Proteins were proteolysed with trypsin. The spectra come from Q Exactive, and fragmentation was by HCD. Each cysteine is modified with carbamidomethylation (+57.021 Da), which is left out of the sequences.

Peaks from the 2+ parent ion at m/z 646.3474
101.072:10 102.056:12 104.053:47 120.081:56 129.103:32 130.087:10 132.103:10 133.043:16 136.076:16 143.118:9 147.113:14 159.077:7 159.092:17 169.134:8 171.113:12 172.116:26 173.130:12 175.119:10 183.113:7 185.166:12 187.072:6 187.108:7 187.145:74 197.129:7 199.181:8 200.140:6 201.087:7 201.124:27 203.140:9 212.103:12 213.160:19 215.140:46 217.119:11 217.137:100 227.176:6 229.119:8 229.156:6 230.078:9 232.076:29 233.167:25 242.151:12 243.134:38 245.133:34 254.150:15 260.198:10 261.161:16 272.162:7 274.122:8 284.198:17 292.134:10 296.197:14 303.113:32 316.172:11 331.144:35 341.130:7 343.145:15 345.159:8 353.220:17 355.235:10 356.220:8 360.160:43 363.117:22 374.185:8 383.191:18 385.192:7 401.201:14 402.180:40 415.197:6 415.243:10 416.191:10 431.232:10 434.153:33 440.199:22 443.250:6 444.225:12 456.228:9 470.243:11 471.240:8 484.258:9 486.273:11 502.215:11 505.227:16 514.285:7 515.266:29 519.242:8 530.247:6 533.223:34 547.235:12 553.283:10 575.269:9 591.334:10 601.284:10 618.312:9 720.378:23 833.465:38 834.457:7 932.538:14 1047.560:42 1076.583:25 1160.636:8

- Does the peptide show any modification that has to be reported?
  None.

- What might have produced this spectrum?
  MLDVLETTEIK (prob. 99%)

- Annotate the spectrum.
  102.06  E immonium
104.05  M immonium
129.10  y1-H2O
130.09  y1-NH3
147.11  y1
217.14  a2
245.13  b2
260.20  y2
360.16  b3
443.25  int VLET
591.33  y5
720.38  y6
833.47  y7
932.54  y8
1047.56  y9
1160.64  y10

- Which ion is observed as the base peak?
  The peak at m/z 217.137 is the ion a2, which here means the first 2 residues (ML), charge 1+, minus CO.

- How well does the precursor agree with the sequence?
  m/z calculated: 646.3443. Resulting error: +4.8 ppm.